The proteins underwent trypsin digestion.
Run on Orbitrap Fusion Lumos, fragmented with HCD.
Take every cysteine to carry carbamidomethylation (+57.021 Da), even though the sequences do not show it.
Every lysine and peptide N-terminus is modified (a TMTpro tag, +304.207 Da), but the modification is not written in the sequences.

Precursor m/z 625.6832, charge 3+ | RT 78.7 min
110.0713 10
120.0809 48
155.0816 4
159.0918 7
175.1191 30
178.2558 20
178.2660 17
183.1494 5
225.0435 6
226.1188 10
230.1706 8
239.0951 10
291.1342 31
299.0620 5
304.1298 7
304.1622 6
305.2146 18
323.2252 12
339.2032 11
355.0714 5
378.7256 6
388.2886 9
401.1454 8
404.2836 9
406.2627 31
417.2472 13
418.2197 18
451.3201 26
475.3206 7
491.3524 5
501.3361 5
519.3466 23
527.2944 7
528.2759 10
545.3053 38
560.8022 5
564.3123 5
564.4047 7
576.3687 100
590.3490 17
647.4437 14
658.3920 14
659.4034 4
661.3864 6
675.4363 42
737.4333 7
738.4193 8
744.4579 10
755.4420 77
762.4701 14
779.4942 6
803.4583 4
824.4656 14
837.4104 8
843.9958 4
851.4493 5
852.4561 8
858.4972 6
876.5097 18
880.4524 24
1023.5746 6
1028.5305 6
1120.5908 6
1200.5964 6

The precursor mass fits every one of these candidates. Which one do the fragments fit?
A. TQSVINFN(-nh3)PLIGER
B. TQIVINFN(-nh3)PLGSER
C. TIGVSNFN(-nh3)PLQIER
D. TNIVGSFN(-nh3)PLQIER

Candidate C. Per candidate, the matched b and y ions number 3 for A, 3 for B, 16 for C and 11 for D.

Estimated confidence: highly likely, 90%
Assigned peaks: 120.08: immonium F, 175.12: y1, 304.16: y2, 305.21: tag ion, 339.20: internal-PLQ, 406.26: b1, 417.25: y3, 418.22: y7-17^2+, 491.35: a2, 501.34: b2-18, 519.35: b2, 527.29: y4-18, 528.28: y4-17, 545.31: y4, 576.37: b3, 647.44: a4, 658.39: y5, 675.44: b4, 737.43: y6-18, 738.42: y6-17, 744.46: b5-18, 755.44: y6, 762.47: b5, 852.46: y7, 858.50: b6-18, 876.51: b6, 1023.57: b7, 1120.59: b8, 1200.60: y10